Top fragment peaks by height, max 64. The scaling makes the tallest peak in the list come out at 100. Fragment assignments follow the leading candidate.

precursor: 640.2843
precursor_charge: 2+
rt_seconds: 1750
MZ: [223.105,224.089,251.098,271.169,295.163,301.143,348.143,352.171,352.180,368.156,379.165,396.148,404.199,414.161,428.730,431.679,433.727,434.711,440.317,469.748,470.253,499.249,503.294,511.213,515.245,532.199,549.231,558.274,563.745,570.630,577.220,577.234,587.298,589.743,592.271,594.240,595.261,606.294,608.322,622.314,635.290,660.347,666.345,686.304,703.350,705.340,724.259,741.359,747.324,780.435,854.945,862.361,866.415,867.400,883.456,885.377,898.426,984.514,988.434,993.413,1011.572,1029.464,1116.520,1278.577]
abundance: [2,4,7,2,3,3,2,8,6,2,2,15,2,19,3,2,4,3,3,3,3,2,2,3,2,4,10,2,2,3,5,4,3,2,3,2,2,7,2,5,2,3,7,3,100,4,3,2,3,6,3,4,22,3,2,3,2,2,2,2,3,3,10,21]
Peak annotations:
606.294	y5
703.350	y6
352.180	y6^2
866.415	y7
1029.464	y8
515.245	y8^2
1116.520	y9
251.098	b2
414.161	b3
577.234	b4
271.169	y2-NH3
396.148	b3-H2O
223.105	a2
549.231	a4
511.213	internal SYYP
Best match: YSYYPGC[Carbamidomethyl]TLR - very high
Mods: carbamidomethylation on C7 | Molecular formula: C58H82N14O17S | Calculated mass: 1278.5703 Da | Error: -12.7 ppm | Matched intensity: 56% | Bonds covered: 5 of 9 | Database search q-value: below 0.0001 | Observed mass: 1278.554 Da | Order not fixed by the main ion series: G6-R10

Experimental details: Proteolysis was carried out with trypsin.